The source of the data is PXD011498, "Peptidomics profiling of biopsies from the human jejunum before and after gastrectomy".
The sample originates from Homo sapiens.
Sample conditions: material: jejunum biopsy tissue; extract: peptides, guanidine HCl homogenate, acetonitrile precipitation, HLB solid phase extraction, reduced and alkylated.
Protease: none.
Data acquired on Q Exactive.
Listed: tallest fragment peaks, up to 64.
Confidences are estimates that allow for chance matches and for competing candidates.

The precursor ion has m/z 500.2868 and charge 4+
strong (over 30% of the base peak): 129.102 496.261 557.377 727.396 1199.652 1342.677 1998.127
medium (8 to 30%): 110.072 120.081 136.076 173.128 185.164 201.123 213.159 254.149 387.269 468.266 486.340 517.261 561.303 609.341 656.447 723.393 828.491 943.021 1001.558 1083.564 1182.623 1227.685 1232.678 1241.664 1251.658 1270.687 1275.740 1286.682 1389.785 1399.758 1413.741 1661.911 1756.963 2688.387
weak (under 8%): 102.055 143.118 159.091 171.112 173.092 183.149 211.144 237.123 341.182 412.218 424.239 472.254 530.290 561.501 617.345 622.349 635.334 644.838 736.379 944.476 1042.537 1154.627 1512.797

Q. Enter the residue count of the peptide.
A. Number of residues: 18.

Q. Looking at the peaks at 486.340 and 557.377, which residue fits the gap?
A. The step is 71.037; alanine (A) has residue mass 71.037 and matches it.

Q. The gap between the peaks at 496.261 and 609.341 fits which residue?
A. Delta = 113.080; match: leucine or isoleucine (L/I) (residue mass 113.084).

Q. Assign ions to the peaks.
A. y3+ +VRI 387.269, y4+ +V 486.340, y5+ +A 557.377, y6+ +V 656.447, y8+ +GD 828.491, y12+ 1275.740, y13+ +N 1389.785, b4+ 496.261, b5+ +I 609.341, b6+ +N 723.393, b9+ +YGV 1042.537, b12+ +KGD 1342.677, b14+ +VA 1512.797, a4+ 468.266, parent+ 1998.127, immonium H 110.072, immonium Y 136.076

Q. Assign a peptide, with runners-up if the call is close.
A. TRTHINYGVKGDVAVVRI (99%)

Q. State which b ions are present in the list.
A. b4, b5, b6, b9, b12 and b14.

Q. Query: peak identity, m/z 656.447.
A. For m/z 656.447, the assignment is y6+: the last 6 residues (VAVVRI), charge 1+.

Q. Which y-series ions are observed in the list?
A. y3, y4, y5, y6, y8, y12 and y13.

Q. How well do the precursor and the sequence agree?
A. Expected m/z 500.2865; deviation +0.5 ppm.